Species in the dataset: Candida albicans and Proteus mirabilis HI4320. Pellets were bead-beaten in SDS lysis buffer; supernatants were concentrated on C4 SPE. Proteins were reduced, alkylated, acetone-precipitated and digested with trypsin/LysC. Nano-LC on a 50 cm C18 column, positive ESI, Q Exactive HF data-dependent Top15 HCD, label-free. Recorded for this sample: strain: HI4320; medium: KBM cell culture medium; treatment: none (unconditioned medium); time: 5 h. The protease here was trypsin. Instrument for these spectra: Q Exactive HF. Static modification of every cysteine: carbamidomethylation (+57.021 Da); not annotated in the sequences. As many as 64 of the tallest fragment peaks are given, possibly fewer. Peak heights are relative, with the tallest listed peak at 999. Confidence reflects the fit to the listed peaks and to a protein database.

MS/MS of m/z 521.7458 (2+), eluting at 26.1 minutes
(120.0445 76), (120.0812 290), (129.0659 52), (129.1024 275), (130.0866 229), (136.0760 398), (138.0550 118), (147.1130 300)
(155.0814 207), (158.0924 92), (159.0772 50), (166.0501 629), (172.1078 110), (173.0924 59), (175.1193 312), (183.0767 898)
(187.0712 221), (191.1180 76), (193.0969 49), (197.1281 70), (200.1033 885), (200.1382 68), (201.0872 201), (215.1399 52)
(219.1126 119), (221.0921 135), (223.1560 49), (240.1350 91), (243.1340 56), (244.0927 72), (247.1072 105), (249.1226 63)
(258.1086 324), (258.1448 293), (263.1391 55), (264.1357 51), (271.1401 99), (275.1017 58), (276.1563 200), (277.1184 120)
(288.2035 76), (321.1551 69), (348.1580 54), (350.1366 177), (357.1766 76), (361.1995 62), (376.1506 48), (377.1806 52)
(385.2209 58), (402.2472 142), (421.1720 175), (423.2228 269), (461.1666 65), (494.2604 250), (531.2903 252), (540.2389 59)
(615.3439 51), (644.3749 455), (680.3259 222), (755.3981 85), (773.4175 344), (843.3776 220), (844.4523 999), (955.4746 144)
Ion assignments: {"y1": 147.11, "y2": 276.16, "y3": 423.22, "y4": 494.26, "y6": 680.33, "b2": 200.10, "y1-H2O": 129.10, "y1-NH3": 130.09, "y2-H2O": 258.14, "b2-NH3": 183.08, "a2": 172.11, "int(GEA)": 258.11, "int(EAF)": 348.16, "int(YGE)": 350.14, "int(YGEA)": 421.17, "imm F": 120.08, "imm Y": 136.08}
Potential peptides:
- AQYGEAFEK (confident, 99%)
Modified residues: none | Calculated monoisotopic mass: 1041.4767 Da | Intensity explained: 45% | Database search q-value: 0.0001 | Species: Proteus mirabilis | Precursor neutral mass: 1041.477 Da | Order taken from the database: A1-Q2, G4-E5
Probable second peptide in the scan: AQAEIENIR (2+, m/z 522.28): y1 175.12, b3 271.14, y2 288.20, y3 402.25, y4 531.29, y5 644.37, y6 773.42, y7 844.45